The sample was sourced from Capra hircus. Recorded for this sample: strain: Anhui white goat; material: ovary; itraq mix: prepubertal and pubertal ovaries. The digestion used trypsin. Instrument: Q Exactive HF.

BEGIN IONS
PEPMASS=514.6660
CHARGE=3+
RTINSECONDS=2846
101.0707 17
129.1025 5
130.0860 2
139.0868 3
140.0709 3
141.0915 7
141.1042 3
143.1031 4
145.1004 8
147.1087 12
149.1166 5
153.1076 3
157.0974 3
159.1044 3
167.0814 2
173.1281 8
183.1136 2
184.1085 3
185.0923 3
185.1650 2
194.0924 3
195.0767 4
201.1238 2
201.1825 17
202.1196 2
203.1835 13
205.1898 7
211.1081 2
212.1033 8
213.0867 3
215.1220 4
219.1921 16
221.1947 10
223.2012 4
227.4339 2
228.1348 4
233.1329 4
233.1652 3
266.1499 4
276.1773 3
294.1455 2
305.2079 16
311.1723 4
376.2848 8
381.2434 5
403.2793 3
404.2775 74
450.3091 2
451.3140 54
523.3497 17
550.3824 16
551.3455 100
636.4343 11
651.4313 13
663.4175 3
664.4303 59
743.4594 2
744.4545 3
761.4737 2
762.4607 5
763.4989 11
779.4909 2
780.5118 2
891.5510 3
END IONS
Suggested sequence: (itraq8)-VFLVQTVK(itraq8)
Certainty: almost certain
Elemental formula: C59[13C]14H124N16[15N]2O17 | Calculated mass: 1540.9802 Da | Explained intensity: 68% | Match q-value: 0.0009 | Organism: Capra hircus | Residues the ladder does not order: none
Explained peaks: 101.0707 [Q immonium], 173.1281 [int(TV-CO)], 201.1238 [int(TV)], 228.1348 [int(VQ)], 305.2079 [cleaved tag], 376.2848 [a1], 381.2434 [y4-H2O 2+], 404.2775 [b1], 451.3140 [y1], 523.3497 [a2], 550.3824 [y2], 551.3455 [b2], 636.4343 [a3], 651.4313 [y3], 664.4303 [b3], 761.4737 [y4-H2O], 762.4607 [y4-NH3], 763.4989 [b4], 779.4909 [y4], 891.5510 [b5]